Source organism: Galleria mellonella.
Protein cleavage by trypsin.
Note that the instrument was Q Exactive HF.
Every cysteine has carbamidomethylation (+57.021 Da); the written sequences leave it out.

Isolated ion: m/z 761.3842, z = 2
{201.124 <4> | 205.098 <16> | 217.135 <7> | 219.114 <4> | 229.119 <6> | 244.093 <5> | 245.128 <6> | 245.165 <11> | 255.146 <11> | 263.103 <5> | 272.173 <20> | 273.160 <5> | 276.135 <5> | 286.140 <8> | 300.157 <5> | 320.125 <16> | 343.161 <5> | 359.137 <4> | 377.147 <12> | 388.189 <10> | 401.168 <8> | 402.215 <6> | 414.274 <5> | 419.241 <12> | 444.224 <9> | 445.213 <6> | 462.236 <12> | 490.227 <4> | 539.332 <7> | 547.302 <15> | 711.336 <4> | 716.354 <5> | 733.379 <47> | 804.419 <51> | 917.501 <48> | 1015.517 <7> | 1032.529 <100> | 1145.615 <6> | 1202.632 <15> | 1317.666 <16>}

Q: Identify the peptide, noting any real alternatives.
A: GFDGIDLAWQFPR
Conf.: firm, 99%

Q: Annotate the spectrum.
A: int(ID-CO) at 201.124; b2 at 205.098; int(FP-CO) at 217.135; int(ID) at 229.119; int(FP) at 245.128; y2-NH3 at 255.146; int(FD) at 263.103; y2 at 272.173; int(QF) at 276.135; int(DGI) at 286.140; int(DLA) at 300.157; b3 at 320.125; b4-H2O at 359.137; b4 at 377.147; int(DGID) at 401.168; y3-NH3 at 402.215; y3 at 419.241; a5 at 462.236; b5 at 490.227; y4 at 547.302; y5-NH3 at 716.354; y5 at 733.379; y6 at 804.419; y7 at 917.501; y8 at 1032.529; y9 at 1145.615; y10 at 1202.632; y11 at 1317.666

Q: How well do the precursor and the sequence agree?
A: The expected m/z is 761.3779, making the error +8.3 ppm.